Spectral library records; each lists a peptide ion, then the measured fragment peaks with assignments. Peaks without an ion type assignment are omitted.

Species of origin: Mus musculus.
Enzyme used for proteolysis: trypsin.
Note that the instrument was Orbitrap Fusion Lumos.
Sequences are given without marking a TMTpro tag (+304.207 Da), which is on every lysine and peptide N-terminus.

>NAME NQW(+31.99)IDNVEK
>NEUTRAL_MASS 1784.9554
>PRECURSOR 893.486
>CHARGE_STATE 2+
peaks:
	305.213,636 "tag ion"
	391.262,102 "a_1"
	419.256,755 "b_1"
	451.318,1000 "y_1"
	519.320,182 "a_2"
	547.314,513 "b_2"
	562.351,94 "y_2-H2O"
	580.360,766 "y_2"
	679.428,309 "y_3"
	737.388,274 "a_3"
	748.363,107 "b_3-NH3"
	765.382,836 "b_3"
	776.444,100 "y_4-NH3"
	793.471,808 "y_4"
	850.470,315 "a_4"
	878.466,463 "b_4"
	908.498,537 "y_5"
	976.465,122 "b_5-NH3"
	993.491,987 "b_5"
	1021.582,194 "y_6"
	1079.538,163 "a_6"
	1090.508,117 "b_6-NH3"
	1107.533,726 "b_6"
	1178.607,139 "a_7"
	1206.599,503 "b_7"
	1222.621,237 "y_7-NH3"
	1335.642,324 "b_8"
How sure: 90%

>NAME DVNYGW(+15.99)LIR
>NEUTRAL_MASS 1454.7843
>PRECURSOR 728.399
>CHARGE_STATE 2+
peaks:
	136.075,102 "imm Y"
	158.092,40 "y_1-NH3"
	175.118,403 "y_1"
	260.102,66 "int GW(+15.99)"
	271.176,88 "y_2-NH3"
	288.202,65 "y_2"
	305.213,63 "tag ion"
	384.259,59 "y_3-NH3"
	420.240,284 "b_1"
	423.165,49 "int YGW(+15.99)"
	519.308,63 "b_2"
	585.349,80 "y_4-H2O"
	603.360,52 "y_4"
	633.351,235 "b_3"
	660.379,142 "y_5"
	768.418,67 "a_4"
	796.413,162 "b_4"
	823.443,84 "y_6"
	853.434,353 "b_5"
	920.457,76 "y_7-NH3"
	937.486,91 "y_7"
	1036.553,1000 "y_8"
	1055.505,228 "b_6"
	1151.573,68 "b_7-NH3"
	1168.590,117 "b_7"
How sure: 90%

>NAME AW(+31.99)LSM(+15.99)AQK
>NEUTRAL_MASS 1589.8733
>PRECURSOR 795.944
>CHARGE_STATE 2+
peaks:
	305.214,586 "tag ion"
	348.256,322 "a_1"
	376.252,548 "b_1"
	451.320,1000 "y_1"
	566.325,569 "a_2"
	579.378,627 "y_2"
	594.321,773 "b_2"
	650.415,493 "y_3"
	679.410,363 "a_3"
	707.402,328 "b_3"
	733.452,386 "y_4-CH4SO"
	776.428,216 "b_4-H2O"
	820.483,445 "y_5-CH4SO"
	877.473,353 "b_5-CH4SO"
	884.479,246 "y_5"
	941.470,184 "b_5"
	948.515,293 "b_6-CH4SO"
	1076.567,380 "b_7-CH4SO"
	1151.633,198 "y_7-CH4SO"
How sure: 90%

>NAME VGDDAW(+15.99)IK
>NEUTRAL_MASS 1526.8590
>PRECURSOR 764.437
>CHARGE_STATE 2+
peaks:
	305.214,365 "tag ion"
	376.288,280 "a_1"
	404.283,528 "b_1"
	451.319,837 "y_1"
	461.303,94 "b_2"
	564.404,338 "y_2"
	576.330,394 "b_3"
	691.358,1000 "b_4"
	734.400,88 "a_5"
	748.466,814 "y_3-H2O"
	762.395,676 "b_5"
	766.477,96 "y_3"
	819.504,89 "y_4-H2O"
	837.514,403 "y_4"
	936.473,95 "a_6"
	952.541,184 "y_5"
	964.468,510 "b_6"
	1049.553,84 "y_6-H2O"
	1077.553,221 "b_7"
	1124.589,264 "y_7"
How sure: 90%

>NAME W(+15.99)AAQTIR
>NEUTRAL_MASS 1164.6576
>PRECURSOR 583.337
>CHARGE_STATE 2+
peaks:
	158.092,144 "y_1-NH3"
	175.119,1000 "y_1"
	187.144,126 "int TI-CO"
	215.139,118 "int TI"
	271.176,128 "y_2-NH3"
	288.203,165 "y_2"
	305.214,385 "tag ion"
	372.224,113 "y_3-NH3"
	389.250,89 "y_3"
	479.293,96 "a_1"
	507.288,416 "b_1"
	578.325,559 "b_2"
	588.345,135 "y_5"
	649.361,705 "b_3"
	659.381,323 "y_6"
	777.418,374 "b_4"
	860.457,295 "b_5-H2O"
	878.467,334 "b_5"
How sure: 90%